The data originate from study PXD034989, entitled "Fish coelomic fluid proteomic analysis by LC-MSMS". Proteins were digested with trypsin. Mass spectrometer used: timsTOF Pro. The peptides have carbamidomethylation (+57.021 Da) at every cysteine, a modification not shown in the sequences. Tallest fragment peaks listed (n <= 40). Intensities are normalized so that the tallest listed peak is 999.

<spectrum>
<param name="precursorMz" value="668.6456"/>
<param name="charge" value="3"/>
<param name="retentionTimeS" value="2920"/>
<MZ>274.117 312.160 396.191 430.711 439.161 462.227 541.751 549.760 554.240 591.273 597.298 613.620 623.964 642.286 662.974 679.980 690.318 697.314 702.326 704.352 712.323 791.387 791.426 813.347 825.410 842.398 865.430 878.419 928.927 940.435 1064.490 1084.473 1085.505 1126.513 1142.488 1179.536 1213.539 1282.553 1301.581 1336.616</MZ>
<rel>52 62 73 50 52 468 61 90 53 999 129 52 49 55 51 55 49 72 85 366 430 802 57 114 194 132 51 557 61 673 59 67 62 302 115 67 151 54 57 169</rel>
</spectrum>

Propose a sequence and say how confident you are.
KPENQDIDWSSIEGETR
Confidence in the match: very high, 99%

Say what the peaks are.
y5 591.273, y7 791.387, b8 940.435, y8 878.419, y4 462.227, b6 712.323, y6 704.352, b9 1126.513, b7 825.410, b10 1213.539, b5 597.298, y7 2+ 396.191, int. PENQDI 697.314, y10 1179.536, y9 1064.490, b11-NH3 2+ 642.286, b11-H2O 1282.553, int. WS 274.117, precursor-NH3 3+ 662.974, y8-H2O 2+ 430.711

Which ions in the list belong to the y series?
y4, y5, y6, y7, y8, y9 and y10.

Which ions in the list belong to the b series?
b5, b6, b7, b8, b9 and b10.